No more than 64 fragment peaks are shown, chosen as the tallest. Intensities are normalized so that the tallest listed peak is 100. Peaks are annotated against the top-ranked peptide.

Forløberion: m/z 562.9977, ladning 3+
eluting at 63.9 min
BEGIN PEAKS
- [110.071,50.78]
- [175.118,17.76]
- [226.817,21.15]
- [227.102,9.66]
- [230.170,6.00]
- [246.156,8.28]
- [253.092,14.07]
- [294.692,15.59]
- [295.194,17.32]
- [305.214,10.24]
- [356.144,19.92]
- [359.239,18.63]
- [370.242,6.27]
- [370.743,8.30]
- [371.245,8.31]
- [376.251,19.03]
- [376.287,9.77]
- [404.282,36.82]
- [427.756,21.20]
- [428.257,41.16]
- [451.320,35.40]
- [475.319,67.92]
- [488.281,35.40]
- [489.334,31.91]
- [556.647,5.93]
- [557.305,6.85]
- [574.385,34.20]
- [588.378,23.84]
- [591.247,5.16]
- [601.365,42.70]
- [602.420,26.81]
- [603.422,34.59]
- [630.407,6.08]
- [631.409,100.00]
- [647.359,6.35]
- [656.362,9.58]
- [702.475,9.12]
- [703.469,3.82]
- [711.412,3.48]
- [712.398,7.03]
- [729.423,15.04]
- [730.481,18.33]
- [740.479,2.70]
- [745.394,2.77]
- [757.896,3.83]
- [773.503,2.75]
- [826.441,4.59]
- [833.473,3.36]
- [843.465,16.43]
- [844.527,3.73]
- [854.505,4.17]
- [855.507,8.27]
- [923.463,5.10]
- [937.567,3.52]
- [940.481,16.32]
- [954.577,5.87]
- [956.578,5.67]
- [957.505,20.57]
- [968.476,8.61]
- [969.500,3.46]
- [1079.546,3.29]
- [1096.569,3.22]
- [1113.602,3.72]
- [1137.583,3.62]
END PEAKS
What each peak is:
631.409  b4
475.319  b2
601.365  y5
404.282  b1
488.281  y4
574.385  b3
957.505  y8
359.239  y3
730.481  b5
175.118  y1
843.465  y7
940.481  y8-NH3
729.423  y6
305.214  intact tag
376.287  a1
246.156  y2
712.398  y6-NH3
557.305  y10++
826.441  y7-NH3
844.527  b6
1113.602  y10
711.412  y6-H2O
1096.569  y10-NH3
Suggested sequence: (tmtpro)-VAVGVNNQLELAR [0.99]
Mods: a TMTpro tag on the N-terminus; Formula: C67[13C]7H128N20[15N]2O22; Precursor error: -2.2 ppm; Bond coverage: 12 of 12; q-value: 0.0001; From protein: Bifunctional protein GlmU (glmU, Q6MHV9); Residues: 217-229

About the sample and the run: Sample organism: Bdellovibrio bacteriovorus HD100. Experimental condition: strain: HD100 and K-12 MG1655; material: cell pellet; genotype: wild type; medium: Ca/HEPES buffer. The proteins underwent trypsin digestion. Data acquired on Orbitrap Fusion Lumos.